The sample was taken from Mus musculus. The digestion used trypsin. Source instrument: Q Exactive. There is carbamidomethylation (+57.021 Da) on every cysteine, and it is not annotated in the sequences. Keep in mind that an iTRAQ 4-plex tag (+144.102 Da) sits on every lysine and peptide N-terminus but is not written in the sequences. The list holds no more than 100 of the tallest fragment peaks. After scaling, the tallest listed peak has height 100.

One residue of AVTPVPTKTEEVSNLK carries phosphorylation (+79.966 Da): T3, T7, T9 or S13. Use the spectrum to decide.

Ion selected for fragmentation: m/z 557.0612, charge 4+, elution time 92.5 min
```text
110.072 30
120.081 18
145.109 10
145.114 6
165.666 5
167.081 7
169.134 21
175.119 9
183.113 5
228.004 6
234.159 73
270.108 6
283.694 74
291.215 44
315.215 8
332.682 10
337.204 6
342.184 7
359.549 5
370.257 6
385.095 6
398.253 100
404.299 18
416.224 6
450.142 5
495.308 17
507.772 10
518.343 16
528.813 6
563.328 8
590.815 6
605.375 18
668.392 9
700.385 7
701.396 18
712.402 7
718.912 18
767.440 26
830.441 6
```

T3 is the site: AVT(ph)PVPTKTEEVSNLK. On the basis of y(10)^2 at 718.912 and y(11)^2 at 767.440, the site that fits is T3, not T7. The ions y(9)^2 at 668.392, y(10)^2 at 718.912 and y(11)^2 at 767.440 fit T3 and not T9. T3, not S13, is consistent with y(4) at 605.375, y(10)^2 at 718.912 and y(11)^2 at 767.440.

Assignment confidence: secure, 99%
Peak identities: 398.25: b(3)-98, 291.22: y(1), 767.44: y(11)^2, 605.38: y(4), 404.30: y(2), 701.40: internal PTKTE, 718.91: y(10)^2, 495.31: b(4)-98, 518.34: y(3), 145.11: tag ion, 668.39: y(9)^2, 315.22: b(2), 712.40: b(11)-98^2, 830.44: internal PTKTEE